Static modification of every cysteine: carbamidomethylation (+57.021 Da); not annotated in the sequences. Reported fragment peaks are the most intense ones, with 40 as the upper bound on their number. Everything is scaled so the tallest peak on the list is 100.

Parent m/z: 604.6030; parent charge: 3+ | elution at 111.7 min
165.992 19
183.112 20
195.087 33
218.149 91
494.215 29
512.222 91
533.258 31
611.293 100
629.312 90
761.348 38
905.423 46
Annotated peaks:
| m/z | ion |
|---|---|
| 218.149 | y2 +AK |
| 533.258 | y5 +EAD |
| 905.423 | y9 |
| 195.087 | b2 +HG |
| 629.312 | b6 |
| 512.222 | b5-H2O |
| 611.293 | b6-H2O |
Proposed sequence: HGFTSVMM[Oxidation]DGSLEADAK
P(correct): 75%
Runners-up: HGFTSVM[Oxidation]MDGSLEADAK, 15%

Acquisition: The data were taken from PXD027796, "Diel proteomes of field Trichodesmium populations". Conditions of this sample: organism: Trichodesmium; material: colonies of mixed morphology; setting: open ocean surface, subtropical Atlantic; extract: SDS protein extract, tryptic digest. The proteins underwent trypsin digestion. The instrument used was Q Exactive HF.